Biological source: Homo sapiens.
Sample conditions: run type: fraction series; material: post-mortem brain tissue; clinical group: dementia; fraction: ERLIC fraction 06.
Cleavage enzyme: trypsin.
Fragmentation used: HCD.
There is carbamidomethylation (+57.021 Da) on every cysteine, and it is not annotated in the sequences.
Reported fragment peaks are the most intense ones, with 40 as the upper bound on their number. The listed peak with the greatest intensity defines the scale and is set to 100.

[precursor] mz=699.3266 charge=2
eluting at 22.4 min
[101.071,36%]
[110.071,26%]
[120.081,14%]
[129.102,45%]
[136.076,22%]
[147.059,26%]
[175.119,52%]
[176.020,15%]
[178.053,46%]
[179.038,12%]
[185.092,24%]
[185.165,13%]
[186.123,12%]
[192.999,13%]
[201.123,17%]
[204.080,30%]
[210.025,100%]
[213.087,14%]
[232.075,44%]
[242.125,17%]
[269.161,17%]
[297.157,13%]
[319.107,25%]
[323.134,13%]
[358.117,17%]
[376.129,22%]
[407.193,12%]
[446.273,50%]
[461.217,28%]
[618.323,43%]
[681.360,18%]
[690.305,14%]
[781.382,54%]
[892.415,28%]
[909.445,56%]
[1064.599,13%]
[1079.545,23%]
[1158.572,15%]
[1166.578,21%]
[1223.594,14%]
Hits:
1. [Carbamyl]-MGSGIQYGDASLR - 0.99
Modifications: carbamylation on the N-terminus
Elemental formula: C57H92N18O21S
Explained intensity: 54%
Backbone bonds with an ion: 9 of 12
Source protein: Ras-related protein Rab-4B (RAB4B, P61018)
Order taken from the database: G8-D9, A10-L12
Assignments: Imm-Q 101.071, Imm-Y 136.076, a1 147.059, y1 175.119, int(SL) 201.123, a2 204.080, b2 232.075, b3 319.107, b4-H2O 358.117, b4 376.129, y4 446.273, y6 618.323, y7 781.382, y8-NH3 892.415, y8 909.445, y10 1079.545, y11 1166.578, y12 1223.594